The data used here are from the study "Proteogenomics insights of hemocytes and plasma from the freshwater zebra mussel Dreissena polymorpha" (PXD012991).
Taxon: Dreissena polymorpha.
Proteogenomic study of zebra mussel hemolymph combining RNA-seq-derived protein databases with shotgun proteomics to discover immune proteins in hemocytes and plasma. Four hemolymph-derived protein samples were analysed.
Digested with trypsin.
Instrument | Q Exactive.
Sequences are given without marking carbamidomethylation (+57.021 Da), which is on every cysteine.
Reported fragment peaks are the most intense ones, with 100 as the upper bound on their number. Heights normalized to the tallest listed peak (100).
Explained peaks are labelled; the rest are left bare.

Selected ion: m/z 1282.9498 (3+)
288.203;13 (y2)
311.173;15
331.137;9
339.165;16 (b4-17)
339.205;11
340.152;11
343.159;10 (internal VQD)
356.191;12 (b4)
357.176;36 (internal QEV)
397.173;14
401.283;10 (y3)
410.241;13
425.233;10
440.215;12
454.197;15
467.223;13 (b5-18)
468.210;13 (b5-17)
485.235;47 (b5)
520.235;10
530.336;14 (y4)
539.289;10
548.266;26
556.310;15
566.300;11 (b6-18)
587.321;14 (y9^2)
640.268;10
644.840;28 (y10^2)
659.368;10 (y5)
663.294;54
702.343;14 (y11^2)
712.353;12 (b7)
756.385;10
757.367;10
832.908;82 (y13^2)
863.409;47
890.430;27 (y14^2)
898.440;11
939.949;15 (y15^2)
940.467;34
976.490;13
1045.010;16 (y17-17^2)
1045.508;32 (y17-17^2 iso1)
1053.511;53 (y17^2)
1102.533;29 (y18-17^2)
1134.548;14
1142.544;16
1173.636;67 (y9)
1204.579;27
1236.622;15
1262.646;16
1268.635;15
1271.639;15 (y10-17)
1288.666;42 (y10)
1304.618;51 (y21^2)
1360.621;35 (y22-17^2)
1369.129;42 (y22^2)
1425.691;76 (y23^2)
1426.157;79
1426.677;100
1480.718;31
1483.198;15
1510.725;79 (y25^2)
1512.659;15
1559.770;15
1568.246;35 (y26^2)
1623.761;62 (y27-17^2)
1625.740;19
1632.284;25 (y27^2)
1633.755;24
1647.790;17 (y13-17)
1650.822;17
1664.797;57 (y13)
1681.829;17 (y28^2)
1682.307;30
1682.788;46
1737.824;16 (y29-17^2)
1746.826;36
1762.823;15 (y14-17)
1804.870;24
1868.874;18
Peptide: GGIQEVQDGIIESNWDQVVDNFDDMNLREELLR
How sure: 99%
Modified residues: none | Molecular formula: C164H256N46O59S | Calculated mass: 3845.8166 Da | Precursor error: +2.8 ppm | Backbone bonds with an ion: 19 of 32 | Organism: Dreissena polymorpha | Measured neutral mass: 3845.828 Da